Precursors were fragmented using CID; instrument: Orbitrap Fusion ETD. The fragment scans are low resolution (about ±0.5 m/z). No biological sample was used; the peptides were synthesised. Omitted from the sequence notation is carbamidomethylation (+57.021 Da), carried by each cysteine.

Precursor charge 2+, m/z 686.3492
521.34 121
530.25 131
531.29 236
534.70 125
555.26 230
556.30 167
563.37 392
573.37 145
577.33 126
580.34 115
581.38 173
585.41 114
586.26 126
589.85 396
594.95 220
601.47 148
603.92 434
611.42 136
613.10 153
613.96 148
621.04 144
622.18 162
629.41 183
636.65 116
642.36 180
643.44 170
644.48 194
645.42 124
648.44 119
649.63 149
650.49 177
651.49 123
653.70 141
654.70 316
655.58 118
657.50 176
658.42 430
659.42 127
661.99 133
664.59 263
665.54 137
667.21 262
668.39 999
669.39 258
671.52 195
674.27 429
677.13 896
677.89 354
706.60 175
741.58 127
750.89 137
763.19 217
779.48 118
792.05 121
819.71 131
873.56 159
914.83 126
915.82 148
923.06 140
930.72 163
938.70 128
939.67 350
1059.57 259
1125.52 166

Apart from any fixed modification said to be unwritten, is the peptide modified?
Negative.

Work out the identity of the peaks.
- y10, 1125.52
- y10++, 563.37
- b6, 573.37
- b7, 674.27
- b10, 1059.57
- b11++, 603.92
- b6-H2O, 555.26
- precursor-H2O++, 677.13

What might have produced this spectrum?
VFGPATTQKEFF (high)